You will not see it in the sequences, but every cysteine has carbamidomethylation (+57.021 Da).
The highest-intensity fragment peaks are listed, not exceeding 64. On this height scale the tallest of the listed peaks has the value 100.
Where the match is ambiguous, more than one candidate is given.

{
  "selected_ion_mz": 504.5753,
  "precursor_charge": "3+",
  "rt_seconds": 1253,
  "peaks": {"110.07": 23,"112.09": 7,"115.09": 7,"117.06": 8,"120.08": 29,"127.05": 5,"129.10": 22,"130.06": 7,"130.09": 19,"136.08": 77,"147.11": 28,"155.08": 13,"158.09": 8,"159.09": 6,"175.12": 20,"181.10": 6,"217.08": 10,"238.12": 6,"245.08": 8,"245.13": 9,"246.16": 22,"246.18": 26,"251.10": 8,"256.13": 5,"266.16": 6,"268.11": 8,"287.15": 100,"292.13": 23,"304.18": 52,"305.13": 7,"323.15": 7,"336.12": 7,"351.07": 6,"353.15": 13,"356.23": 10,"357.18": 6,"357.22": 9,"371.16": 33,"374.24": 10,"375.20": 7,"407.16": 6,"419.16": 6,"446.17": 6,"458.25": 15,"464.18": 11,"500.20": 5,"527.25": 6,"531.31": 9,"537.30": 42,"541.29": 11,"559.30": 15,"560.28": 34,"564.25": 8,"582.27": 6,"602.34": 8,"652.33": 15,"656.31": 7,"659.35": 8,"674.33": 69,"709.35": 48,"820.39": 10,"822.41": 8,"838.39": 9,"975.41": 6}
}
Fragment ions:
b2-NH3	287.15
imm(Y)	136.08
b6	674.33
b2	304.18
y6	709.35
y4	537.30
int(PGTD)	371.16
imm(F)	120.08
y1	147.11
y2	246.18
int(YQ)	292.13
y1-H2O	129.10
y1-NH3	130.09
y5	652.33
b5	559.30
b4	458.25
int(PG)	155.08
b5-H2O	541.29
int(GDYQ)	464.18
y3	374.24
y7-H2O	820.39
y3-H2O	356.23
int(TD)	217.08
y7	838.39
y3-NH3	357.22
a5	531.31
int(DE)	245.08
int(GDY)	336.12
imm(R-NH3)	112.09
b6-H2O	656.31
b9	975.41
int(DYQ)	407.16
int(PGT-H2O)	238.12
int(PGTDE)	500.20
int(PGT)	256.13
Matches:
1. FRPGTDEGDYQVK - 99%
Calculated mass: 1510.7052 Da | Matched intensity: 74% | Bonds covered: 10 of 12 | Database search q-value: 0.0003 | Observed mass: 1510.704 Da | Order taken from the database: F1-R2, P3-G4

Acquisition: Protein cleavage by trypsin. These are HCD spectra.